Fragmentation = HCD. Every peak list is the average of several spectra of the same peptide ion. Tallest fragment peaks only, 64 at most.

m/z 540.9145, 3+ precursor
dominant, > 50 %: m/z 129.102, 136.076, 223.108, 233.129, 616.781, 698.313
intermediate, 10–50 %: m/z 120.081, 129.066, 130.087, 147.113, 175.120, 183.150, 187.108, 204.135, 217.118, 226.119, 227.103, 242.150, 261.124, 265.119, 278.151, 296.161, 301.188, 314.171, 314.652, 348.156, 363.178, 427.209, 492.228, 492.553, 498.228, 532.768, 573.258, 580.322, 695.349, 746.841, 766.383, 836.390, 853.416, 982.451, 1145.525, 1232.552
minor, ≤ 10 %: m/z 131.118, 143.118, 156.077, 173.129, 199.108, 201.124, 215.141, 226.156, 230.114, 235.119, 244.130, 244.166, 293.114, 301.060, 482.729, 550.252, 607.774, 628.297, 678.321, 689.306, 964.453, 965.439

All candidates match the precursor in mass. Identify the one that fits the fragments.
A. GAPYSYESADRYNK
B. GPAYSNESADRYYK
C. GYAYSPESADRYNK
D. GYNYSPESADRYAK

(A)
A count of matched b and y ions gives 15 for A, 7 for B, 7 for C and 1 for D.

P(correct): 0.99
Explained peaks: 233.129 is PY-CO internal | 136.076 is immonium Y | 129.102 is y1-H2O | 616.781 is y10++ | 698.313 is y11++ | 498.228 is y12+++ | 853.416 is y7 | 147.113 is y1 | 261.124 is PY internal | 982.451 is y8 | 129.066 is b2 | 130.087 is y1-NH3 | 1232.552 is y10 | 573.258 is y9++ | 427.209 is y7++ | 746.841 is y12++ | 348.156 is PYS internal | 580.322 is y4 | 265.119 is YE-CO internal | 766.383 is y6 | 836.390 is y7-NH3 | 1145.525 is y9 | 695.349 is y5 | 226.119 is b3 | 244.130 is y2-NH3 | 965.439 is y8-NH3 | 689.306 is y11-H2O++ | 678.321 is y5-NH3 | 293.114 is YE internal | 964.453 is y8-H2O | 607.774 is y10-H2O++ | 482.729 is y8-H2O++